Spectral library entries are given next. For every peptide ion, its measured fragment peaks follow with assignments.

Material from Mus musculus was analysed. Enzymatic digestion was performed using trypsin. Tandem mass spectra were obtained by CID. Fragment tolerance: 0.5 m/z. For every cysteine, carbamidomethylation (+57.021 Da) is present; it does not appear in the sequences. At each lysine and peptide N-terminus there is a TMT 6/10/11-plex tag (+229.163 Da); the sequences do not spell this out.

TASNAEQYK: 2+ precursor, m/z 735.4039
{230.22, 9}
{287.18, 2}
{301.18, 2}
{303.18, 3} a1
{331.19, 9} b1
{374.34, 2}
{376.22, 16} y1
{384.07, 2} b2-H2O
{402.16, 8} b2
{414.16, 2}
{477.43, 4}
{489.19, 7} b3
{506.13, 2}
{515.22, 3}
{539.19, 17} y2
{540.09, 2} y2 M+1
{580.24, 2}
{590.30, 2}
{603.19, 11} b4
{604.13, 2} b4 M+1
{620.87, 1}
{646.12, 2}
{649.09, 2}
{650.23, 4} y3-NH3
{656.52, 5}
{657.53, 3}
{658.22, 2}
{667.19, 24} y3
{668.19, 2} y3 M+1
{674.16, 11} b5
{699.50, 2}
{702.69, 5}
{704.34, 3}
{712.37, 4}
{713.30, 14}
{717.28, 10}
{718.26, 8}
{720.26, 2}
{726.55, 100} parent-H2O²⁺
{775.21, 2} a6
{778.20, 1}
{796.32, 14} y4
{803.30, 26} b6
{867.26, 12} y5
{931.37, 18} b7
{964.20, 2}
{981.25, 9} y6
{1050.35, 1}
{1066.19, 2}
{1068.43, 22} y7
{1094.28, 13} b8
{1095.33, 3} b8 M+1
{1112.44, 6}
{1139.54, 21} y8
{1240.35, 11}
{1241.36, 4}
{1294.41, 2}
{1295.36, 2}
{1297.36, 2}
{1311.39, 13}
{1312.42, 20}
{1313.38, 14}
{1314.40, 17}
{1315.63, 22}
Match confidence: confident

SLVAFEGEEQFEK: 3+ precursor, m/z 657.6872
{258.20, 3}
{316.10, 4}
{326.87, 2}
{376.21, 33} y1
{377.21, 5} y1 M+1
{381.74, 3}
{390.61, 4}
{438.64, 3}
{444.05, 3}
{445.05, 3}
{446.77, 6}
{455.09, 5}
{467.24, 4} b7²⁺
{487.14, 3}
{505.21, 49} y2
{506.14, 7} y2 M+1
{519.67, 2} y6²⁺
{523.13, 4}
{529.23, 7} b3
{531.80, 13} b8²⁺
{539.36, 3}
{544.86, 3}
{548.24, 7} y7²⁺
{573.02, 4}
{587.09, 4}
{596.23, 23} b9²⁺
{600.27, 9} b4
{601.16, 18}
{603.76, 2}
{604.80, 3}
{622.28, 3}
{625.14, 4}
{631.45, 5}
{632.69, 11}
{633.90, 3}
{636.10, 36}
{637.51, 5}
{639.28, 3}
{643.60, 5}
{644.71, 3}
{645.40, 3}
{646.43, 7}
{648.78, 13}
{651.28, 4}
{652.15, 30} y3
{653.27, 4} y3 M+1
{713.15, 2}
{719.91, 9}
{721.22, 3}
{724.07, 4}
{724.71, 3}
{733.87, 100} b11²⁺
{747.15, 10} b5
{748.19, 4} b5 M+1
{763.09, 2}
{780.11, 7}
{792.44, 3}
{798.38, 24} b12²⁺
{876.47, 17} b6
{892.13, 3}
{933.32, 3} b7
{1062.27, 11} b8
{1063.31, 4} b8 M+1
{1191.40, 4} b9
Match confidence: confident

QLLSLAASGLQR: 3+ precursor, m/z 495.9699
{175.05, 8} y1
{230.21, 3}
{303.14, 8} y2
{316.16, 4} y6²⁺
{342.91, 7}
{351.63, 5} y7²⁺
{376.15, 3}
{383.07, 2}
{383.83, 25}
{392.82, 20} b5²⁺
{408.35, 5}
{416.17, 12} y3
{428.31, 100} b6²⁺
{430.15, 2}
{436.46, 2}
{442.66, 2}
{445.80, 2}
{451.83, 6} y9²⁺
{456.19, 3}
{463.76, 100} b7²⁺
{468.15, 3}
{471.18, 2} b2
{473.17, 45} y4
{474.24, 17} y4 M+1
{475.04, 3}
{478.09, 5}
{478.98, 2}
{481.87, 2}
{484.12, 10}
{487.11, 14}
{490.00, 87} parent-H2O³⁺
{507.34, 47} b8²⁺
{526.83, 24} b9-H2O²⁺
{535.90, 9} b9²⁺
{542.07, 2}
{543.19, 2}
{557.27, 4}
{560.19, 35} y5
{561.19, 5} y5 M+1
{584.18, 7}
{592.30, 24} b10²⁺
{613.15, 4}
{614.30, 3}
{631.19, 32} y6
{632.37, 7} y6 M+1
{649.17, 5}
{653.22, 5}
{656.13, 3}
{656.77, 3}
{671.21, 5}
{684.22, 3}
{686.24, 2}
{702.15, 11} y7
{703.09, 3} y7 M+1
{704.13, 10}
{762.19, 2}
{784.26, 7}
{817.25, 10}
{833.34, 3}
{834.31, 6}
{835.34, 3}
{836.29, 3}
{837.28, 3}
{855.32, 4}
Match confidence: confident

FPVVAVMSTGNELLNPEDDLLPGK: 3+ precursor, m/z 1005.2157
{376.15, 3} y1
{377.23, 2}
{530.18, 67} y3
{531.17, 18} y3 M+1
{532.02, 3}
{573.17, 3} b3
{643.23, 5} y4
{683.01, 5}
{683.93, 3}
{731.46, 3}
{743.27, 2} b5
{756.31, 4} y5
{780.34, 3}
{787.71, 2} b13²⁺
{797.42, 6}
{842.26, 4} b6
{844.37, 7} b14²⁺
{887.99, 2}
{918.92, 2}
{940.64, 4}
{948.31, 3}
{960.91, 4}
{966.40, 3}
{967.74, 4}
{969.53, 4}
{970.33, 8}
{973.48, 6} b7
{974.47, 4} b7 M+1
{980.73, 4}
{983.41, 2}
{985.14, 2}
{987.25, 3}
{988.06, 2}
{989.44, 2}
{993.01, 5}
{1060.55, 3} b8
{1096.44, 3}
{1101.51, 3}
{1147.29, 2}
{1177.53, 3}
{1186.33, 24} b20²⁺
{1187.50, 5}
{1212.34, 3}
{1213.41, 3}
{1233.66, 6}
{1235.05, 5}
{1236.05, 7}
{1242.20, 15} b21²⁺
{1243.17, 100}
{1262.01, 2}
{1324.62, 3}
{1326.36, 7} y10
{1327.59, 3}
{1369.72, 2}
{1405.81, 3}
{1461.55, 3} b12
{1462.42, 3} b12 M+1
{1511.60, 4}
{1643.46, 2}
{1687.60, 5} b14
{1688.55, 3} b14 M+1
{1801.60, 3}
{1802.50, 4}
{1803.49, 3}
Match confidence: confident